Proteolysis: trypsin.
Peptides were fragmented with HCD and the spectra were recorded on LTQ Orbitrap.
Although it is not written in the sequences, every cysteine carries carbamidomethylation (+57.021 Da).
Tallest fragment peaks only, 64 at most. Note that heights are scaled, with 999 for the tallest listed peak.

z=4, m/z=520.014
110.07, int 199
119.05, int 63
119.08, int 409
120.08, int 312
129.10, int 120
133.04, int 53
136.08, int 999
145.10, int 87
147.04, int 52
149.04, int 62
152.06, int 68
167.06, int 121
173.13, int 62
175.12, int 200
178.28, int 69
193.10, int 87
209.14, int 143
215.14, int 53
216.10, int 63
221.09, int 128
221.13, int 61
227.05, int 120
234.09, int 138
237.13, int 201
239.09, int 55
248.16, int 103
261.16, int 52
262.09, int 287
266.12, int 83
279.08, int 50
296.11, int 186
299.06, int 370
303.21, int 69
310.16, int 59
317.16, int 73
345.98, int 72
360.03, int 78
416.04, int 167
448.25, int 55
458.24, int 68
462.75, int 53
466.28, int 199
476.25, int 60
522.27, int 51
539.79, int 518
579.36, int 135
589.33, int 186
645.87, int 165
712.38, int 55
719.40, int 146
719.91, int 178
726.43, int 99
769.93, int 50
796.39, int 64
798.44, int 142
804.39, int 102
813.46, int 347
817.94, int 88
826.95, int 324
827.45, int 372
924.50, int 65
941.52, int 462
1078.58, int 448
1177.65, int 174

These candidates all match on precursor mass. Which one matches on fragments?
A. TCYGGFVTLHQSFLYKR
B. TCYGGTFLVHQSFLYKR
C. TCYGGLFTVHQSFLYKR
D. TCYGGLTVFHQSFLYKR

Choose B, TCYGGTFLVHQSFLYKR. Tally of matched b and y ions: 13 for A, 17 for B, 15 for C and 13 for D.

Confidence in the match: 99%
Assignments:
175.12 y1
303.21 y2
466.28 y3
579.36 y4
726.43 y5
813.46 y6
941.52 y7
1078.58 y8
539.79 y8++
1177.65 y9
589.33 y9++
645.87 y10++
719.40 y11++
769.93 y12++
798.44 y13++
826.95 y14++
262.09 b2
924.50 y7-NH3
462.75 y7-NH3++
817.94 y14-H2O++
234.09 a2
193.10 internal YG-CO
209.14 internal VH-CO
216.10 internal QS
221.09 internal YG
237.13 internal VH
261.16 internal FL
266.12 internal HQ
476.25 internal QSFL
110.07 immonium H
120.08 immonium F
133.04 immonium C(cam)
136.08 immonium Y
719.91 y11++ iso1
827.45 y14++ iso1